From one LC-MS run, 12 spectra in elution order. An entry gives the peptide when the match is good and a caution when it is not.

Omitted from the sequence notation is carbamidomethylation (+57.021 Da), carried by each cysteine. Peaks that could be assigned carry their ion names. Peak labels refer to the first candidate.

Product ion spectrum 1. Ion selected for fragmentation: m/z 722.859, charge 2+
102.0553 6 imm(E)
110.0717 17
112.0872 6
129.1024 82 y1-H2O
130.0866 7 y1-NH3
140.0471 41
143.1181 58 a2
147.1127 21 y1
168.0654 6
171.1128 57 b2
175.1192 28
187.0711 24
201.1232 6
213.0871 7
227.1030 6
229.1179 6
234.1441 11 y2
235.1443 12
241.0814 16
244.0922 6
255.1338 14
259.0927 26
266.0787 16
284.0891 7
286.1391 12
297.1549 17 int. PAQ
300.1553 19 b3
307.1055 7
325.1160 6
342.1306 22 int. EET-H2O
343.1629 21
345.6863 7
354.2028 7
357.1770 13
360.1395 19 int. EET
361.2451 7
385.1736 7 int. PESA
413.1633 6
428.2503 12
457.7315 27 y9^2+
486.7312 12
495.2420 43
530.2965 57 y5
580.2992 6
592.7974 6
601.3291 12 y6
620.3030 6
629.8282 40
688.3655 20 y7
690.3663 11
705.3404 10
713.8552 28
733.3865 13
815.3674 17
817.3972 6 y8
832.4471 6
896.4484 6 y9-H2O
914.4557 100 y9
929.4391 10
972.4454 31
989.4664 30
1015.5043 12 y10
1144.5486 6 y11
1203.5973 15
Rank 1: AVEETPESAPAQSK as its M+1 isotope, highly likely, 90%

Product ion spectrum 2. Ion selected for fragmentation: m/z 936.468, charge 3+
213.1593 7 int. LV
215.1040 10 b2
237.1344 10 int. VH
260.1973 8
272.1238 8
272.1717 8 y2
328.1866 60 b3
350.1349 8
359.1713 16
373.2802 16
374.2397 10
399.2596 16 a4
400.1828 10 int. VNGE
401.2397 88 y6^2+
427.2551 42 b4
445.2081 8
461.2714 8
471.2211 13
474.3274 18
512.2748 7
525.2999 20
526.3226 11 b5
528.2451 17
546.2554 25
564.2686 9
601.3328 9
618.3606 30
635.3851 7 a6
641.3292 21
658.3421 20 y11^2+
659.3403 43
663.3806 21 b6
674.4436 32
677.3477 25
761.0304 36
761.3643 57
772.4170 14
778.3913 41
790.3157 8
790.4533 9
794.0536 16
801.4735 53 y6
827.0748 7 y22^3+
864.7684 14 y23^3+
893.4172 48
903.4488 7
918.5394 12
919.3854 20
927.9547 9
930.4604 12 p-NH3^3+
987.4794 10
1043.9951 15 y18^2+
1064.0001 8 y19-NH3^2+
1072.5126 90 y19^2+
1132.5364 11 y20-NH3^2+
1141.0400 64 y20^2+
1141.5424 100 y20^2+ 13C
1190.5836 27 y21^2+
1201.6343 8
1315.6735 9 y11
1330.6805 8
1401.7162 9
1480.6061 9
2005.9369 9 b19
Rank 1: VDLVVHGNTPVMNDVNGEDPYRIPR as its M+1 isotope, highly likely, 90%

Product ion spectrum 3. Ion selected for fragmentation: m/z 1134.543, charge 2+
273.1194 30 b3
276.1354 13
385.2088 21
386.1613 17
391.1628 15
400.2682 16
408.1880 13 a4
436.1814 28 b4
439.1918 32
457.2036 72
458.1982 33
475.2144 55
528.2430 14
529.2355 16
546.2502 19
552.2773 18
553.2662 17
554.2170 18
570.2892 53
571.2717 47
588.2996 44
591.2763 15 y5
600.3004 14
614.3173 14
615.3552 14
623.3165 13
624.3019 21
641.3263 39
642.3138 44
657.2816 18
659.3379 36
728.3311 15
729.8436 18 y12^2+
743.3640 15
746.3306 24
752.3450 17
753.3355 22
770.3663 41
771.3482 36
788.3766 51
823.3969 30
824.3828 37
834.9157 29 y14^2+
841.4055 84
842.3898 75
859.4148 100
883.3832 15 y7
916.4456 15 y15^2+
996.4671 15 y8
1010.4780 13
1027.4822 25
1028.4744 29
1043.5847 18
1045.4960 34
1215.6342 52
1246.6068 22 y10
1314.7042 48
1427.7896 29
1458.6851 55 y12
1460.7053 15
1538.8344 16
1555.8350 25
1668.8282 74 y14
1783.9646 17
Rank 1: TGNYYPLPDHLIYESEEAR as its M+1 isotope, highly likely, 90%

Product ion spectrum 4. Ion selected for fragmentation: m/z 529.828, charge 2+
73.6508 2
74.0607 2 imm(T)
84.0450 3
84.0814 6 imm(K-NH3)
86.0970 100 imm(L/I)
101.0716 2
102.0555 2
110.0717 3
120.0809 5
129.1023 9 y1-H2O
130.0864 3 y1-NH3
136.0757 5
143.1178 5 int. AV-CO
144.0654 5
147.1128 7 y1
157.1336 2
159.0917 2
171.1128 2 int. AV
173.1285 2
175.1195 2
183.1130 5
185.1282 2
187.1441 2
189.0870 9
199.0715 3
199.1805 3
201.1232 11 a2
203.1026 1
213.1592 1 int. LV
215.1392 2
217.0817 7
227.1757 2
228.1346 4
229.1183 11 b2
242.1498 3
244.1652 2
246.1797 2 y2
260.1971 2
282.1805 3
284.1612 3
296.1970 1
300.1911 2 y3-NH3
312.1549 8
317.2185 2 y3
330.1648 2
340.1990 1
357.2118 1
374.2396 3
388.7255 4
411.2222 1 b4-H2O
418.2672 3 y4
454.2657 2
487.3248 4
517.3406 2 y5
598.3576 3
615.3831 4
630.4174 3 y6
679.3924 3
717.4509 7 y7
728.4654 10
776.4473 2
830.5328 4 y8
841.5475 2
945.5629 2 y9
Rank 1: LDISLVTAVK, almost certain, 99%

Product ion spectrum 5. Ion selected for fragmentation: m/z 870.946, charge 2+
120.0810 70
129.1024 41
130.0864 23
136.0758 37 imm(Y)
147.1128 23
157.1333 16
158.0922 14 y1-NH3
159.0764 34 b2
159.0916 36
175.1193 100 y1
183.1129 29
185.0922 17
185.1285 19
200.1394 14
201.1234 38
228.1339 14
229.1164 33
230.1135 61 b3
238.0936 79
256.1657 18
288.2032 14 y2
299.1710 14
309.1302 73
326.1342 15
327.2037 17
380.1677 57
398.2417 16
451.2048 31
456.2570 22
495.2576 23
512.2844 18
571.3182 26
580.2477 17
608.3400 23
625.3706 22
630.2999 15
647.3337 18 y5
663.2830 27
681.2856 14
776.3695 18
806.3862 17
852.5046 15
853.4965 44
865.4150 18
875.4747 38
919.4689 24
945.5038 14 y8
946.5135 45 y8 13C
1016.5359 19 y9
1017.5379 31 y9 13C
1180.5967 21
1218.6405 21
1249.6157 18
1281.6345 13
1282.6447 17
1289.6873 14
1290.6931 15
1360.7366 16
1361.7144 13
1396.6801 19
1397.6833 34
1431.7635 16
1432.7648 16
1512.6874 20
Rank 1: SAALDTYANAITEEIR as its M+3 isotope, about even, 60%; alternatively SAALDTYAN[Deamidated]AITEEIR as its M+2 isotope, less likely, 15%
Deamidation and a 13C precursor both add about 1 Da.

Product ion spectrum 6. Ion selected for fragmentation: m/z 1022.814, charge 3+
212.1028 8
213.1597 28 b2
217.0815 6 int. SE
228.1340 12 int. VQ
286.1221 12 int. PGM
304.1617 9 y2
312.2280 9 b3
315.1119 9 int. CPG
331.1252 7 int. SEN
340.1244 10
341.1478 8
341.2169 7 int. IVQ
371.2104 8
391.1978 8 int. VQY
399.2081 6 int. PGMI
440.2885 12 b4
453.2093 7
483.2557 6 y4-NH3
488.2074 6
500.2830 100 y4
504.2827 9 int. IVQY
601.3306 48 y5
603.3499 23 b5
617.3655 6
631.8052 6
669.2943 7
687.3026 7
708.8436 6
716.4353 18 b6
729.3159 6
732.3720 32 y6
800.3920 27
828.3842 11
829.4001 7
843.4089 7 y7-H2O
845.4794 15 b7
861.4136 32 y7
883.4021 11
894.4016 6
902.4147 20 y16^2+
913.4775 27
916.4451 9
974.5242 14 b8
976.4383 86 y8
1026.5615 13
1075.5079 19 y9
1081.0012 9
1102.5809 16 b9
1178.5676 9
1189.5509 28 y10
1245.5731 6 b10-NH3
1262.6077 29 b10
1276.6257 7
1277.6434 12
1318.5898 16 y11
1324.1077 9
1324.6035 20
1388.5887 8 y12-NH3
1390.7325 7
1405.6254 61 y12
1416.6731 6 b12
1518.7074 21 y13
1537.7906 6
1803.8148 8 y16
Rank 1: VIVQYLEEQCPGMISENVDEMTPVER as its M+1 isotope, almost certain, 99%

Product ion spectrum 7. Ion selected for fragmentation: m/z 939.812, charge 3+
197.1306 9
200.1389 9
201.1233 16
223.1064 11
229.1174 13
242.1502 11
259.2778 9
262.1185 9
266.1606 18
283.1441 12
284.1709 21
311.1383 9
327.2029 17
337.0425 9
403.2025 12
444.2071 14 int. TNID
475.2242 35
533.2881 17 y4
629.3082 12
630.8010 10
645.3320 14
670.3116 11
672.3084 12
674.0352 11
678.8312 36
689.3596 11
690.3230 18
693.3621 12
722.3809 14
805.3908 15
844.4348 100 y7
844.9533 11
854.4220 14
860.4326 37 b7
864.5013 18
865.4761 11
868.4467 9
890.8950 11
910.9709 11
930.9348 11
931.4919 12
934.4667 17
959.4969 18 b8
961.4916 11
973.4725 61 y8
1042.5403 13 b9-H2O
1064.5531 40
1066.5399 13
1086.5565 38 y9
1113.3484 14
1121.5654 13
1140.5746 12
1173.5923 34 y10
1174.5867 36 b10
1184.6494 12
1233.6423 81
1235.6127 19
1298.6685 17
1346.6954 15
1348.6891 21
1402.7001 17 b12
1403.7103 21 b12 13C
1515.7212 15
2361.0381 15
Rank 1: FDDNRLVVTNIDIQSIEPVDLNMR as its M+1 isotope, highly likely, 85%

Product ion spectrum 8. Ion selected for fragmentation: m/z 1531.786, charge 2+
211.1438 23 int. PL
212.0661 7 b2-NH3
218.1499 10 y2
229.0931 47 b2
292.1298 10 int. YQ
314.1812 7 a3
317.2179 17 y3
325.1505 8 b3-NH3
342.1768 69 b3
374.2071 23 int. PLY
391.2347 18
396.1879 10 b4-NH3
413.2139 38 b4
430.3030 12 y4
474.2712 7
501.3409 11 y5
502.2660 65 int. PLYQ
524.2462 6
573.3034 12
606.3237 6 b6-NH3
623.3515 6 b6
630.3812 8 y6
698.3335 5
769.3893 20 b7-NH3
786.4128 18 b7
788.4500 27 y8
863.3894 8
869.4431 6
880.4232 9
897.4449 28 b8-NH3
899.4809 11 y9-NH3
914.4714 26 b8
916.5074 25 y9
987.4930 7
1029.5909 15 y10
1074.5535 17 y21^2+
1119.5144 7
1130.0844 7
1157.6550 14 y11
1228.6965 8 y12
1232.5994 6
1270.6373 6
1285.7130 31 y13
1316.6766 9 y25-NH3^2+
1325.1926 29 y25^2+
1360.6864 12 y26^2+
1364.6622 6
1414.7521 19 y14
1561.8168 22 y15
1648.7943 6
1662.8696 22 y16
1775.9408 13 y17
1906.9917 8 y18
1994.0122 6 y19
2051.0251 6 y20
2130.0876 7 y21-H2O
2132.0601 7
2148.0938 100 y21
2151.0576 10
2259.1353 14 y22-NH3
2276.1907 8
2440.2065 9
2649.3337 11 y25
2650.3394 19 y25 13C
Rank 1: NNLAPLYQPGSMLTFEGAQIQGTEAIVAK as its M+1 isotope, almost certain, 99%

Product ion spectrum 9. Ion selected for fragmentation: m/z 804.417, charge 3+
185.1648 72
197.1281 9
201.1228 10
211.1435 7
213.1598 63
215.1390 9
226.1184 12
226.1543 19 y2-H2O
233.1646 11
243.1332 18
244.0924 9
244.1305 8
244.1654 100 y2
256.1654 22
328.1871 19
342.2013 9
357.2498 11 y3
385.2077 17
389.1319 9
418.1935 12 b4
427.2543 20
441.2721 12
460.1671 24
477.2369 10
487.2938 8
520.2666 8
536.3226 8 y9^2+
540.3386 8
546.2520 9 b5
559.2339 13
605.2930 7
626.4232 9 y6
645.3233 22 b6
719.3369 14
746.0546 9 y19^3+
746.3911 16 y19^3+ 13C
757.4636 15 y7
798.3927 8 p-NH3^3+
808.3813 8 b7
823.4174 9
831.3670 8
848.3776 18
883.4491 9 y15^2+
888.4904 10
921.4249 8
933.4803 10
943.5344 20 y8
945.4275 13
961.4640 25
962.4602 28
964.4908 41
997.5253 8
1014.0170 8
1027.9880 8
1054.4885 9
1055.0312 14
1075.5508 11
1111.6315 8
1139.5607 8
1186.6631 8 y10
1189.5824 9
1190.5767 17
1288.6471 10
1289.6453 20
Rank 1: SSKDQVYMDAVDKWMGVLLPK as its M+1 isotope, highly likely, 90%

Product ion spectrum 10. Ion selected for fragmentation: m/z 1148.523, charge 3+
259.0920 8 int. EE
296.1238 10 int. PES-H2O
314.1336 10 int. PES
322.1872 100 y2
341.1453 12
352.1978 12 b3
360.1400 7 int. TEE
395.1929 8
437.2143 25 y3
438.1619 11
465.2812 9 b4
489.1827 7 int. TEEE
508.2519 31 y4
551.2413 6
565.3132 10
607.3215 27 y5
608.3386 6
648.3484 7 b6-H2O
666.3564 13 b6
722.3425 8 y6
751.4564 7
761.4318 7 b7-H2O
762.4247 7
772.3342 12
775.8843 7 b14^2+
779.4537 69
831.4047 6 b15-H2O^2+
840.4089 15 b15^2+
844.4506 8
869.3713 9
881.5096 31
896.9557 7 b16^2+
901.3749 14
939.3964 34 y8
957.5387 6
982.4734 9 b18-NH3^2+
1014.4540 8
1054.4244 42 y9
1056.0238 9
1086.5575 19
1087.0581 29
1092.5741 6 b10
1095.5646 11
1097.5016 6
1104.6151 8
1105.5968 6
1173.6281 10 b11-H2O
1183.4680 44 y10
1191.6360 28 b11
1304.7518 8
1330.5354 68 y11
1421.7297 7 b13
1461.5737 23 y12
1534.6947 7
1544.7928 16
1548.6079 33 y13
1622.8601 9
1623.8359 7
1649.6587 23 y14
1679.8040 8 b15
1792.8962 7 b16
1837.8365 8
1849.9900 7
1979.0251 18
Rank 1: TLHLSNIPESVTEEELTSMFEDCGDVADFR as its M+2 isotope, almost certain, 99%

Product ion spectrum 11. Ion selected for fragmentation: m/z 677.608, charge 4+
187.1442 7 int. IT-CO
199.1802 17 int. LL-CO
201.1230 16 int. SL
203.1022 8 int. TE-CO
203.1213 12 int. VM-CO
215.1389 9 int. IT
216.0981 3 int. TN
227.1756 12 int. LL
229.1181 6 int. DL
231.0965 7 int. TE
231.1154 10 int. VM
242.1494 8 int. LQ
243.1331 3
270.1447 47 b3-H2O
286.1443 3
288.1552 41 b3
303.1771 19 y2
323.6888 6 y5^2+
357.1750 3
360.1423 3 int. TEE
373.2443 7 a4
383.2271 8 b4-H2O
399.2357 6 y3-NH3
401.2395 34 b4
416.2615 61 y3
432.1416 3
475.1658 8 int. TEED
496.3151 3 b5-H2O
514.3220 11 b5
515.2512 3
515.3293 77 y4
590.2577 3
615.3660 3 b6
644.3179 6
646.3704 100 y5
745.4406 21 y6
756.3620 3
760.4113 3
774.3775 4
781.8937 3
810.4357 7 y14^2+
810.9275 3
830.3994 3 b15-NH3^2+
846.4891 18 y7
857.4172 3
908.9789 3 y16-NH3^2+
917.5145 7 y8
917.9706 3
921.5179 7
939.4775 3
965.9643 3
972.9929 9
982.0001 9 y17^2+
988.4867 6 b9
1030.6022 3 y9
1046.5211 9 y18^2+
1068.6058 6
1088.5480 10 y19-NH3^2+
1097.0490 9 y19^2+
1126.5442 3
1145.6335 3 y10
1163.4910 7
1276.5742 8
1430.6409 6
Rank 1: SSLLITEEDVTNMKDLATVMVLQR as its M+1 isotope, almost certain, 99%

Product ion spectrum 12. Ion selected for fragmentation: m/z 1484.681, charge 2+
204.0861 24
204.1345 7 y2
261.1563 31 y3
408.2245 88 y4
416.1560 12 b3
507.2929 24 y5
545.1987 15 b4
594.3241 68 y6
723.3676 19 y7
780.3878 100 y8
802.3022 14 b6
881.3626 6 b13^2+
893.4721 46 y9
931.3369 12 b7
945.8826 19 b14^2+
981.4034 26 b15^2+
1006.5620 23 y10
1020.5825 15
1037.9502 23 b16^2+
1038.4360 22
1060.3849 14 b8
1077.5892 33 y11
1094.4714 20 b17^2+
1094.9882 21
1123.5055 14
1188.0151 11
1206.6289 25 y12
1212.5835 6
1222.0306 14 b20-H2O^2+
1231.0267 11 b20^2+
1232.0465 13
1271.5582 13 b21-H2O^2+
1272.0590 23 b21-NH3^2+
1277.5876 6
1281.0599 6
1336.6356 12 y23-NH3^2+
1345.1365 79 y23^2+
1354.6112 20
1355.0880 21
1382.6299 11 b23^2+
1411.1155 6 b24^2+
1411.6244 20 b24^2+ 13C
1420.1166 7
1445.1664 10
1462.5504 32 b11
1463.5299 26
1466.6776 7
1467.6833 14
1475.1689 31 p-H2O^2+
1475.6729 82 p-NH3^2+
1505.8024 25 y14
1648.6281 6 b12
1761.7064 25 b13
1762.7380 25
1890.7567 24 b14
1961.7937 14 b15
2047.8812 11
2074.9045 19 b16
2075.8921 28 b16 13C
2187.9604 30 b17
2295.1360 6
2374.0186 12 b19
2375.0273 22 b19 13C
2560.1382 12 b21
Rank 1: YDHEQEEEMRDWIEALLGESVFGGK as its M+1 isotope, almost certain, 99%

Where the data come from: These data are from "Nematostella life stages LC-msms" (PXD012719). Sample origin: Nematostella vectensis. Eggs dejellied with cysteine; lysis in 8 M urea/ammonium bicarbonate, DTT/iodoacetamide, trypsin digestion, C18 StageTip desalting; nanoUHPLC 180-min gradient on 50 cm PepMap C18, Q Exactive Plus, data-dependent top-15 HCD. The peptides result from digestion with trypsin. MS2 fragmentation method: HCD.